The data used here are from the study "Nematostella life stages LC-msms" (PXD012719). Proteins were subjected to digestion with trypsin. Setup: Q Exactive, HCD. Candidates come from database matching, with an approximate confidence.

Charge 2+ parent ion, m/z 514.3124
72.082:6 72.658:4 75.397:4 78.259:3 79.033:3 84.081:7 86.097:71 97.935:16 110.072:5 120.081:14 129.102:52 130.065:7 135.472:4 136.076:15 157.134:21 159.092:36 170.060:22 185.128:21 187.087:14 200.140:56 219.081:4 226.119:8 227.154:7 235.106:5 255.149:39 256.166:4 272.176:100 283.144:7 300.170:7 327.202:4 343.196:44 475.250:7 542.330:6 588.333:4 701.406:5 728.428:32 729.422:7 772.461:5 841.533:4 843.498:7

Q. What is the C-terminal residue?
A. Lysine, symbol K.

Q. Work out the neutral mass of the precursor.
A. The expression (m/z − 1.00728) × 2 evaluates to 1026.610 Da.

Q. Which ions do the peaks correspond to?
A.
y5: 475.25
y6: 588.33
y8: 772.46
y9: 843.50
b2: 185.13
b3: 256.17
b4: 327.20
y1-18: 129.10
y3-18: 343.20
a2: 157.13
imm. V: 72.08
imm. K-17: 84.08
imm. L/I: 86.10

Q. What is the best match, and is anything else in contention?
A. {"LAAAILGGVDK": "firm, 98%"}

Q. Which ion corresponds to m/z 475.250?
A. m/z: 475.250 | Ion: y5 | Description: the last 5 residues (GGVDK), charge 1+

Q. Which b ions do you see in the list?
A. b2, b3 and b4.